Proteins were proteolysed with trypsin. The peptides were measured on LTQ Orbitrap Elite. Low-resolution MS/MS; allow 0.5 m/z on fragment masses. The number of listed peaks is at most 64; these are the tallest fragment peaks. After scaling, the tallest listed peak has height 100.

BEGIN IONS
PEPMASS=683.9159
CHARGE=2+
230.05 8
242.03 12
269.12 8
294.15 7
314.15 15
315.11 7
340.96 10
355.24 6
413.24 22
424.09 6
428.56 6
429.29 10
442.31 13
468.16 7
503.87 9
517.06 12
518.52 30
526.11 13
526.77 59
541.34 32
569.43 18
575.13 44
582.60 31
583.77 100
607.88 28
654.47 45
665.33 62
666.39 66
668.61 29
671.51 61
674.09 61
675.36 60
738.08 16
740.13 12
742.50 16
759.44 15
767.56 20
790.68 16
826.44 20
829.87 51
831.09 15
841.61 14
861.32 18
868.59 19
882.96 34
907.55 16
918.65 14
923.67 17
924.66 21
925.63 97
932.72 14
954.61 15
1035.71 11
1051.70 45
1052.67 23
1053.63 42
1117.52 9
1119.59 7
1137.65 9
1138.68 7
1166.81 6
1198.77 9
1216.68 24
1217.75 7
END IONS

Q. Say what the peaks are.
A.
| m/z | ion |
|---|---|
| 413.24 | y3 +YVK[Label:2H(4)] |
| 541.34 | y4 +Q |
| 654.47 | y5 +L |
| 767.56 | y6 +I |
| 868.59 | y7 +T |
| 925.63 | y8 +G |
| 1053.63 | y9 +Q |
| 1166.81 | y10 +L |
| 583.77 | y10++ |
| 314.15 | b3 +SLL |
| 442.31 | b4 +Q |
| 826.44 | b8 |
| 954.61 | b9 +Q |
| 1117.52 | b10 +Y |
| 1216.68 | b11 +V |
| 907.55 | y8-H2O |
| 1198.77 | b11-H2O |
| 1217.75 | b11 M+1 |

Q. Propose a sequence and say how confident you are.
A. SLLQGTILQYVK[Label:2H(4)], 99%

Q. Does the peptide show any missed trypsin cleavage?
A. No missed cleavages.